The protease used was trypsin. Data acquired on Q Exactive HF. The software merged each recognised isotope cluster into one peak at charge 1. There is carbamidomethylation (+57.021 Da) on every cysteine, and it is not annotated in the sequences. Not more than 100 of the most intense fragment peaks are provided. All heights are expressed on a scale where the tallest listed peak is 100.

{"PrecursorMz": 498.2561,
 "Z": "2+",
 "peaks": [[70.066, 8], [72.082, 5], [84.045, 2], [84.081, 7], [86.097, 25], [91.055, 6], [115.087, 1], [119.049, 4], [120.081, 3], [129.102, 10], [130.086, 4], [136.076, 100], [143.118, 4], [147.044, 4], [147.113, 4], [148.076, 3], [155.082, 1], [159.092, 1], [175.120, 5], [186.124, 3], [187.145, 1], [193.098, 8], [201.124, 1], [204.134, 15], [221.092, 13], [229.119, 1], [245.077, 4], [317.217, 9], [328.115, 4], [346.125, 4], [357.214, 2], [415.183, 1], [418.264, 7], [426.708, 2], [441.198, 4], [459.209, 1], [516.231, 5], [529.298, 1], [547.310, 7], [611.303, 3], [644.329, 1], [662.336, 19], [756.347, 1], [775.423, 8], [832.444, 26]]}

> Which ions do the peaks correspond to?
imm E-H2O at 84.045, imm K-NH3 at 84.081, imm L/I at 86.097, y1-H2O at 129.102, y1-NH3 at 130.086, imm Y at 136.076, y1 at 147.113, y2-H2O at 186.124, a2 at 193.098, y4-NH3++ at 201.124, y2 at 204.134, b2 at 221.092, internal LD at 229.119, internal DE at 245.077, y3 at 317.217, internal DET-H2O at 328.115, internal DET at 346.125, internal GLDE at 415.183, y4 at 418.264, internal LDET at 459.209, y5-H2O at 529.298, y5 at 547.310, y6-H2O at 644.329, y6 at 662.336, y7 at 775.423, y8 at 832.444

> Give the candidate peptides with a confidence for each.
YGLDETIGK [0.99]

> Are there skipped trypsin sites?
No, none.

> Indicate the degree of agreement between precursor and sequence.
The theoretical m/z is 498.2558, which gives an error of +0.5 ppm.

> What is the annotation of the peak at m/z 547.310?
Identity of m/z 547.310: y5 - the last 5 residues (ETIGK), charge 1+.

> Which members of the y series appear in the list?
y1, y2, y3, y4, y5, y6, y7 and y8.